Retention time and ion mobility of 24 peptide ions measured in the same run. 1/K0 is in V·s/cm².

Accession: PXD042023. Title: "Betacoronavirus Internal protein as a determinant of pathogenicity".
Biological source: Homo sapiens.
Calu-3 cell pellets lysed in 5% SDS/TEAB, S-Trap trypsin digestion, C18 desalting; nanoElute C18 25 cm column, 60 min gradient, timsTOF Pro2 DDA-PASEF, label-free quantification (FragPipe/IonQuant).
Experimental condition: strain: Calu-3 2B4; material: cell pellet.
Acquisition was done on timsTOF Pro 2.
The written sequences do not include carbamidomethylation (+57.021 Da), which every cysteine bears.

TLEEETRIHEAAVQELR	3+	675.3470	29.6	0.889
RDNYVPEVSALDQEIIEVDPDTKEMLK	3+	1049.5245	47.5	1.195
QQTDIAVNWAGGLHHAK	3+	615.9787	27.4	0.909
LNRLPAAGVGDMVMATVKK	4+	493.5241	37.5	0.820
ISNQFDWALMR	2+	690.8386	43.5	0.975
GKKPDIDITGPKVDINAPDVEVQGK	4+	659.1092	34.8	0.894
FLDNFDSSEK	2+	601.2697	30.3	0.882
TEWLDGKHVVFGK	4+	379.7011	30.7	0.747
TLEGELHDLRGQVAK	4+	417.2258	29.4	0.798
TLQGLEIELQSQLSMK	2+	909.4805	50.1	1.121
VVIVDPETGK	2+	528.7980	24.9	0.846
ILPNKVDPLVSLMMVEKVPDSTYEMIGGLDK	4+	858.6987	53.3	0.969
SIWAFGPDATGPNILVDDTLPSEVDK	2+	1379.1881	53.1	1.367
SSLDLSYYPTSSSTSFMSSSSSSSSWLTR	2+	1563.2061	47.7	1.424
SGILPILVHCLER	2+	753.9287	45.4	1.080
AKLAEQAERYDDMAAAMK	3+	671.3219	28.8	0.863
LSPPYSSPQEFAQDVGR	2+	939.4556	39.0	1.122
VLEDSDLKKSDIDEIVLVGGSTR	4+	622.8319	39.7	0.937
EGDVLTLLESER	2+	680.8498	44.8	0.990
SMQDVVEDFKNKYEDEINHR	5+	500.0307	40.6	0.787
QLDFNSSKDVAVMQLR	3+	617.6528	37.9	0.905
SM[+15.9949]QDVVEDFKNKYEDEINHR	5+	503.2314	34.4	0.788
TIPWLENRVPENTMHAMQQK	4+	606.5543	37.5	0.875
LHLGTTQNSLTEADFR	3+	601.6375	33.1	0.856